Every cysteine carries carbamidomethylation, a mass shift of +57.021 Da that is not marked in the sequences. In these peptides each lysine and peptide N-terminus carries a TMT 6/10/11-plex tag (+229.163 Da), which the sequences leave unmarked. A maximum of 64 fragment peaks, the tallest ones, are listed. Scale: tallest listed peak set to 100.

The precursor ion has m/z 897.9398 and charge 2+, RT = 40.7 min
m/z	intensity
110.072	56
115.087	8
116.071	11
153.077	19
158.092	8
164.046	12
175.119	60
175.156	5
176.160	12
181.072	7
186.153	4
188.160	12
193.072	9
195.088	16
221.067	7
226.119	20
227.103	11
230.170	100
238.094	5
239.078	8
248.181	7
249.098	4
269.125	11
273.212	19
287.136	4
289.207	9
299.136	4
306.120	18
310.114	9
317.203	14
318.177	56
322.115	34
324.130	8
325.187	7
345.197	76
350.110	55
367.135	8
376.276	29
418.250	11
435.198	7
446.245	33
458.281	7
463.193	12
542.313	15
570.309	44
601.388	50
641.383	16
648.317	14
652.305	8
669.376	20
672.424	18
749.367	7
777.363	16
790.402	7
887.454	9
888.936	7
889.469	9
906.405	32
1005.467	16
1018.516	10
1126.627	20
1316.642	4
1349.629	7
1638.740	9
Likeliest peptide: SEW(ox)EEVTNTAVER, high, 90%
Mods: oxidation on W3
Chemical formula: C73[13C]4H120N19[15N]O29
Calculated mass: 1793.8635 Da
Precursor mass error: +0.9 ppm
Intensity explained: 31%
Bond coverage: 7 of 12
Taxon: Mus musculus
Observed mass: 1793.865 Da
Annotation: y1-17 = 158.09, y1 = 175.12, cleaved tag = 230.17, y2-17 = 287.14, a1 = 289.21, b1 = 317.20, a2 = 418.25, b2 = 446.25, b3 = 648.32, a4 = 749.37, b4 = 777.36, y7 = 790.40, precursor-18^2+ = 888.94, y8 = 889.47, b5 = 906.41, b6 = 1005.47, y9 = 1018.52, y11 = 1349.63

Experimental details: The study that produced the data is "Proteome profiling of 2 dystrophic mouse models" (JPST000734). Organism: Mus musculus. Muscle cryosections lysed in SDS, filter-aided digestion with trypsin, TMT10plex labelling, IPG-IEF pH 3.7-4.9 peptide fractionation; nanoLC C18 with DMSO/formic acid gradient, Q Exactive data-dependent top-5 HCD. Conditions of this sample: strain: C57BL/6 background; material: tibialis anterior muscle; health: mixed: healthy and Duchenne muscular dystrophy models; time: 16 weeks of age; multiplexed genotypes: wild type, mdx, mdx52 (3 mice each); fraction: IEF fraction 21. The digesting enzyme was trypsin. MS2 spectra: HCD, acquired on Q Exactive.